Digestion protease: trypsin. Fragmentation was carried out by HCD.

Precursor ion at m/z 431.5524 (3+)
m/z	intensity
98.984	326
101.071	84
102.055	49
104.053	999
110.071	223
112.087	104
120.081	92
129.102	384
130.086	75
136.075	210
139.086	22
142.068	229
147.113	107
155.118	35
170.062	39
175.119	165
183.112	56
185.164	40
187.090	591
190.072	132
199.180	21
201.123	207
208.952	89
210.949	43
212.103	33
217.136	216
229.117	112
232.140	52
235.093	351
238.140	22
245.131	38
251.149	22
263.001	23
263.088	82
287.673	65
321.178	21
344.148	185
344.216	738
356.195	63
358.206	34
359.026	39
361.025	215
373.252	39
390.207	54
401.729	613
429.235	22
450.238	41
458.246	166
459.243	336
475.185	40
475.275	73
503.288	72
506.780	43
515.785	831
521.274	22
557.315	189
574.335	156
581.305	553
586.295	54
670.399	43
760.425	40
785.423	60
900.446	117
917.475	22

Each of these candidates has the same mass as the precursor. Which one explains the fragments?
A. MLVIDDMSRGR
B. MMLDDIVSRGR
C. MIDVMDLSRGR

MMLDDIVSRGR, listed as B. The number of matched b and y ions is 6 for A, 13 for B and 6 for C.

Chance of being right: 0.99
Fragment annotation: {"immonium M": 104.053, "immonium R-NH3": 112.087, "y1": 175.119, "internal LD-CO": 201.123, "internal ML-CO": 217.136, "internal LD": 229.117, "y2": 232.140, "a2": 235.093, "y4(2+)": 238.140, "internal ML": 245.131, "b2": 263.088, "y5(2+)": 287.673, "y6(2+)": 344.216, "y7(2+)": 401.729, "y8-H2O(2+)": 450.238, "y4-NH3": 458.246, "y8(2+)": 459.243, "internal MLDD": 475.185, "y4": 475.275, "y9-H2O(2+)": 506.780, "y9(2+)": 515.785, "y5-NH3": 557.315, "y5": 574.335, "y10(2+)": 581.305, "y6-NH3": 670.399, "y7-NH3": 785.423, "y8-NH3": 900.446, "y8": 917.475}